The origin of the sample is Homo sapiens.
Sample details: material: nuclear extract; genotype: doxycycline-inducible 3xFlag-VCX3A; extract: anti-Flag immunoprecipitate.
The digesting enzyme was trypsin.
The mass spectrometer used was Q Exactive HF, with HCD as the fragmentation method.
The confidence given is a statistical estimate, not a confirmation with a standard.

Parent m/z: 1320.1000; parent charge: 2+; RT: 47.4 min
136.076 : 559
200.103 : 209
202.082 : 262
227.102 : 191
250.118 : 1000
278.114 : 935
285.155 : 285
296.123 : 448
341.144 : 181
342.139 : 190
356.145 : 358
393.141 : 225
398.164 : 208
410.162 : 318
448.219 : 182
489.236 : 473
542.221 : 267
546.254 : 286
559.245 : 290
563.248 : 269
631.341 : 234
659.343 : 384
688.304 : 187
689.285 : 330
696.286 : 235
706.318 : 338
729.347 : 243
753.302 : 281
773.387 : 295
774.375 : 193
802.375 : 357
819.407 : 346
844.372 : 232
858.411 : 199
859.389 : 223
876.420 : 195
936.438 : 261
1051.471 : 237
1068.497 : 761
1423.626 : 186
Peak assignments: 296.123 is y2 +YN; 410.162 is y3 +N; 1068.497 is y9; 1423.626 is y12 +PEE; 202.082 is b2 +NS; 559.245 is b6; 706.318 is b7 +F; 819.407 is b8 +L; 876.420 is b9 +G; 278.114 is y2-H2O; 393.141 is y3-NH3; 563.248 is y5-NH3; 1051.471 is y9-NH3; 342.139 is b4-H2O; 542.221 is b6-NH3; 688.304 is b7-H2O; 689.285 is b7-NH3; 802.375 is b8-NH3; 858.411 is b9-H2O; 859.389 is b9-NH3; 200.103 is int. AQ; 227.102 is int. PE; 285.155 is int. GIN; 341.144 is int. PEN; 356.145 is int. PEE; 398.164 is int. GPEN; 448.219 is int. GINY; 489.236 is int. PYLD; 546.254 is int. PYLDG; 659.343 is int. PYLDGI; 696.286 is int. PENPEE; 729.347 is int. PEEPYL; 136.076 is Imm-Y
Candidates:
1. NSSAQAFLGPENPEEPYLDGINYN 90%
Modifications: none; Elemental formula: C116H167N29O42; Precursor mass error: +1.2 ppm; Share of listed intensity explained: 81%; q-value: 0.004; Source protein: Structural maintenance of chromosomes protein 1A (SMC1A, Q14683); Species: Homo sapiens